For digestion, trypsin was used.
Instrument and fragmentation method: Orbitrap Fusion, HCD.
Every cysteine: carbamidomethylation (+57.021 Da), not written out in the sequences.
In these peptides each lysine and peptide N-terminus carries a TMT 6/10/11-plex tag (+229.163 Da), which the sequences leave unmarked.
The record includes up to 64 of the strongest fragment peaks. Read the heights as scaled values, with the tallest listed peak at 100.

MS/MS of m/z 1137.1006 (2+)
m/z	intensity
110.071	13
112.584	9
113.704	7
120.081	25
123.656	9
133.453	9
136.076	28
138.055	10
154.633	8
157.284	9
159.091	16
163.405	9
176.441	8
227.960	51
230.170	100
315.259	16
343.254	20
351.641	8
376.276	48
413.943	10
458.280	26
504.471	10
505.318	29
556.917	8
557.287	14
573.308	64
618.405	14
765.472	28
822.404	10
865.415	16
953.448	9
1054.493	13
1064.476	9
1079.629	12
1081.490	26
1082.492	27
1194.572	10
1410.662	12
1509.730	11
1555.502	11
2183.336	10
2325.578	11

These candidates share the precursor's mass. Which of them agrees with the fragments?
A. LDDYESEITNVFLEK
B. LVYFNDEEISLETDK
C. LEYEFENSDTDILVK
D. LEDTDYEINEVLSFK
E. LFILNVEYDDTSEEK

A
The number of matched b and y ions is 11 for A, 2 for B, 2 for C, 2 for D and 3 for E.

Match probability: 99%
Fragment ions:
  376.28 y1
  505.32 y2
  618.41 y3
  765.47 y4
  1079.63 y7
  343.25 b1
  458.28 b2
  573.31 b3
  865.42 b5
  1081.49 b7
  1194.57 b8
  315.26 a1
  120.08 immonium F
  136.08 immonium Y
  230.17 whole tag
  1082.49 b7 isotope